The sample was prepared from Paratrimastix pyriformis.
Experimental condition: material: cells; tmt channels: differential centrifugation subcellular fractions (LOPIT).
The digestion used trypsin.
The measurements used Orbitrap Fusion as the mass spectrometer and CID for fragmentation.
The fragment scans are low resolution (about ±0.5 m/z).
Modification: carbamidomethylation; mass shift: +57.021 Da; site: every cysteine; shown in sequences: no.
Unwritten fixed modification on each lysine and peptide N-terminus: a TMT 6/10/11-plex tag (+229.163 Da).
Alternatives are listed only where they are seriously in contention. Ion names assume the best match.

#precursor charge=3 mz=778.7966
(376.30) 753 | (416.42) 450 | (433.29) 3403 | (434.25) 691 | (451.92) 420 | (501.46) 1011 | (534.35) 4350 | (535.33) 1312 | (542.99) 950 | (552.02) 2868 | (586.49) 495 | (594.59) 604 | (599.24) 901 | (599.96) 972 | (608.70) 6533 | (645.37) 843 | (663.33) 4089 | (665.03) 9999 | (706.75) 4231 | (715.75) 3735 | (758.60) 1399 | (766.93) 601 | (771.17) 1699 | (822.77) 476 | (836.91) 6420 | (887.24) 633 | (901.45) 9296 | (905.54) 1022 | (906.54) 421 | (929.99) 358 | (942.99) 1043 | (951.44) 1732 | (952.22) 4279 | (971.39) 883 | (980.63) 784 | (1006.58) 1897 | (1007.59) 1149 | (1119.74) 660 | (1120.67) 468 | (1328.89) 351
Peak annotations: y1 +K = 376.30, y2 +G = 433.29, y3 +T = 534.35, y4 +E = 663.33, y6 +EL = 905.54, y7 +T = 1006.58, y8 +I = 1119.74, b4^2+ = 451.92, b5^2+ +V = 501.46, b7^2+ +TI = 608.70, b8 +I = 1328.89, b8^2+ = 665.03, b9^2+ +T = 715.75, b11^2+ +EL = 836.91, b12^2+ +E = 901.45, b13^2+ +T = 951.44, y4-H2O = 645.37, b6-H2O^2+ = 542.99, b7-H2O^2+ = 599.24, b10-H2O^2+ = 771.17, b6^2+ or y8-NH3^2+ = 552.02, b13-H2O^2+ or b13-NH3^2+ = 942.99, b14-H2O^2+ or b14-NH3^2+ = 971.39, y2 M+1 = 434.25, y3 M+1 = 535.33, y6 M+1 = 906.54, y7 M+1 = 1007.59, y8 M+1 = 1120.67
Proposed sequence: DKEAVTIITELETGK
Certainty: near certain
Close rivals: none
PTMs: only the fixed ones | Chemical formula: C95[13C]12H183N20[15N]3O33 | Calculated monoisotopic mass: 2333.3662 Da | Precursor error: +0.7 ppm | Bond coverage: 9 of 14 | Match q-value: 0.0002 | Protein match: Eukaryotic translation initiation factor 3 subunit B (PAPYR_5684, A0ABQ8UJ95) | Protein's organism: Paratrimastix pyriformis | Measured neutral mass: 2333.368 Da | Order not shown by the fragments: D1-A4, T6-I7, E10-L11